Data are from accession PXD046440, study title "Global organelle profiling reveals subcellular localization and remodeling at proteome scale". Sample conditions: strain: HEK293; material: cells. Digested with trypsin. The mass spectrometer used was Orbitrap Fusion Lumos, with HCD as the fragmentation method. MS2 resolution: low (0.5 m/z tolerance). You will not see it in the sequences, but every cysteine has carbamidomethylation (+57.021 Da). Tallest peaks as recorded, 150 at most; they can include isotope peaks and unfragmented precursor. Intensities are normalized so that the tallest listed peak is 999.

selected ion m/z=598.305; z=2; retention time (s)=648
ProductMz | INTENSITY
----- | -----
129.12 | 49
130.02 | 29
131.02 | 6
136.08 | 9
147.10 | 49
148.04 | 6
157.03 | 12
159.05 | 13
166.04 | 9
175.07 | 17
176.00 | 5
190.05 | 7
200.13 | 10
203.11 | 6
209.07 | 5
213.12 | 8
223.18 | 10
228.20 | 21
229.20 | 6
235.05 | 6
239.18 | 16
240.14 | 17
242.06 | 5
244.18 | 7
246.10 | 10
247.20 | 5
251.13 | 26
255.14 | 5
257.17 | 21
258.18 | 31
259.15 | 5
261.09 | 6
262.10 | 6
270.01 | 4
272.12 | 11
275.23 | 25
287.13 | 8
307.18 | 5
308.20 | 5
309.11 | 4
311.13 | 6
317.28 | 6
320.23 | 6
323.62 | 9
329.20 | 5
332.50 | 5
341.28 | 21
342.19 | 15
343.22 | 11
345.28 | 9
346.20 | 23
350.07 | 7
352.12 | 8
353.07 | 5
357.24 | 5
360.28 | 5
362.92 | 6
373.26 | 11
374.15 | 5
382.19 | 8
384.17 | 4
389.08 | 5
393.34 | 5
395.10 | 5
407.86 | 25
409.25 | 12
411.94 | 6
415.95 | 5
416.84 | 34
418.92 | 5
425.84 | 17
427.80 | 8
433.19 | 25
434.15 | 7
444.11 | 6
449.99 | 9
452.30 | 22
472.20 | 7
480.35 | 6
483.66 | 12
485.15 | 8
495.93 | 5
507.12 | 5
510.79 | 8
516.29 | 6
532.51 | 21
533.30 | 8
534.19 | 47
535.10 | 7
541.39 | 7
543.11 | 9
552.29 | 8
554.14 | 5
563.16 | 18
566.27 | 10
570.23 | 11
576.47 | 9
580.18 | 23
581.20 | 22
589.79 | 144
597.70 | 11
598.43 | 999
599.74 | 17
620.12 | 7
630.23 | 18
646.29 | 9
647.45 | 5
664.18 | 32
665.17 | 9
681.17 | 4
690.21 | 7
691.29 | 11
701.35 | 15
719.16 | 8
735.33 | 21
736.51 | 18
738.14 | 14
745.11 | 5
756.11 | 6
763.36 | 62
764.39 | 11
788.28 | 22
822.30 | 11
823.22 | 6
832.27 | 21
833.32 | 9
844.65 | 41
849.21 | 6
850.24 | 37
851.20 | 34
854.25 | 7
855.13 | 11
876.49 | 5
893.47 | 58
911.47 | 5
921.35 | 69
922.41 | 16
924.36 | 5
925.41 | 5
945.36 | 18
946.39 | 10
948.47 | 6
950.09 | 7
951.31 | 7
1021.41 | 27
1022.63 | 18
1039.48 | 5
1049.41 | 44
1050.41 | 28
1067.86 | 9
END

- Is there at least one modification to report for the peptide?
  No reportable modification.

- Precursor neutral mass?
  1194.595 Da [(m/z − 1.00728) × 2].

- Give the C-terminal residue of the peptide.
  Lysine, symbol K.

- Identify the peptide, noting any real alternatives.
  {"RDGSFTVSAQK": "99%"}

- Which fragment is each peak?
  921.35 b9; 763.36 b7; 147.10 y1; 1049.41 b10; 664.18 b6; 1050.41 b10 iso1; 275.23 y2; 433.19 y4; 346.20 y3; 735.33 a7; 832.27 b8-H2O; 257.17 y2-H2O; 563.16 b5; 922.41 b9 iso1; 272.12 b2; 764.39 b7 iso1; 665.17 b6 iso1; 646.29 b6-H2O; 244.18 a2; 434.15 y4 iso1; 311.13 b3-H2O; 1039.48 y10; 255.14 b2-NH3; 647.45 b6-H2O iso1

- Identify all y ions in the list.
  y1, y2, y3, y4 and y10.

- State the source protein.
  Calcium uptake protein 2, mitochondrial (MICU2, Q8IYU8, Homo sapiens), residues 61 to 71.

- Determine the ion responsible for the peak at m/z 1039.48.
  The ion y10 gives the peak at m/z 1039.48; it corresponds to the last 10 residues (DGSFTVSAQK), charge 1+.

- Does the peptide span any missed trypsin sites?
  1; cleavage was missed after R1.